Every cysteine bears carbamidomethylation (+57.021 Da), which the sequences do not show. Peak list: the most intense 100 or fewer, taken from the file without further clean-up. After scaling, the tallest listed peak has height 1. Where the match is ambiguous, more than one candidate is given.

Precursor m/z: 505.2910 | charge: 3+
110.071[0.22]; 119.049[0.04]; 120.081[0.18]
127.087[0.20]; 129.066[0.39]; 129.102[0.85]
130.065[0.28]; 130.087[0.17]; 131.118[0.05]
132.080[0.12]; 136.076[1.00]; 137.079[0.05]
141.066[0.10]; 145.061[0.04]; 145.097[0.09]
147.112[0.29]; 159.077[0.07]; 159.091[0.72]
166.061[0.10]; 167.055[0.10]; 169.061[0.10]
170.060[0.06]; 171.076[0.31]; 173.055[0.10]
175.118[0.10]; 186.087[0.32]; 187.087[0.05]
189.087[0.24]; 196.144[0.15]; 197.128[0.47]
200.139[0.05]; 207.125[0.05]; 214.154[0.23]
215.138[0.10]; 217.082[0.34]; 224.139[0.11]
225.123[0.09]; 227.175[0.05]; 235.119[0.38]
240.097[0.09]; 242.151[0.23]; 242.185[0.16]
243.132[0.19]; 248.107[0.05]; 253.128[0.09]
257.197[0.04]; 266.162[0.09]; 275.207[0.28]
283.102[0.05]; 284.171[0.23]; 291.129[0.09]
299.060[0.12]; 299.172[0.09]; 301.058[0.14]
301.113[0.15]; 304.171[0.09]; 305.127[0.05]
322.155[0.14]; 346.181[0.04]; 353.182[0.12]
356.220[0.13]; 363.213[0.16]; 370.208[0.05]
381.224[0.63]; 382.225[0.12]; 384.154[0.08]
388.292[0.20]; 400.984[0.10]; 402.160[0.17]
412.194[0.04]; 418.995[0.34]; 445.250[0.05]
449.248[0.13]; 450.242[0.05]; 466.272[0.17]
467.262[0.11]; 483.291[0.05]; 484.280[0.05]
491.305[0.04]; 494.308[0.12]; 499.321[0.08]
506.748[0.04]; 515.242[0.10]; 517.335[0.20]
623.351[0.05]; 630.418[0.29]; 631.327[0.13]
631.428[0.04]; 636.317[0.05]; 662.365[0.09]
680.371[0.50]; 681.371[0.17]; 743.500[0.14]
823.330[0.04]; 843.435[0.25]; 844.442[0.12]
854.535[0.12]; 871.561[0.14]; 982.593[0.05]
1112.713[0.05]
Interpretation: TDGQLQQLLEKIK
Match confidence: 0.98
Runners-up: none
Modifications: none | Chemical formula: C66H116N18O22 | Monoisotopic mass: 1512.8512 Da | Explained intensity: 23% | Bonds covered: 9 of 12 | Taxon: Dreissena polymorpha | Neutral mass: 1512.851 Da
Assigned peaks: 147.112 y1, 388.292 y3, 517.335 y4, 630.418 y5, 743.500 y6, 871.561 y7, 1112.713 y9, 217.082 b2, 402.160 b4, 515.242 b5, 129.102 y1-H2O, 130.087 y1-NH3, 242.185 y2-H2O, 499.321 y4-H2O, 854.535 y7-NH3, 982.593 y8-NH3, 491.305 y8-H2O²⁺, 384.154 b4-H2O, 189.087 a2

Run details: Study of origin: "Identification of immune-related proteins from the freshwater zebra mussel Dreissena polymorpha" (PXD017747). Sample species: Dreissena polymorpha. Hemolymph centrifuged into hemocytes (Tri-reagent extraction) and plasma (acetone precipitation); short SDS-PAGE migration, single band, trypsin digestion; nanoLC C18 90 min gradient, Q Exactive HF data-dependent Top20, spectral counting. The proteins were cleaved with trypsin. Instrument for these spectra: Q Exactive HF.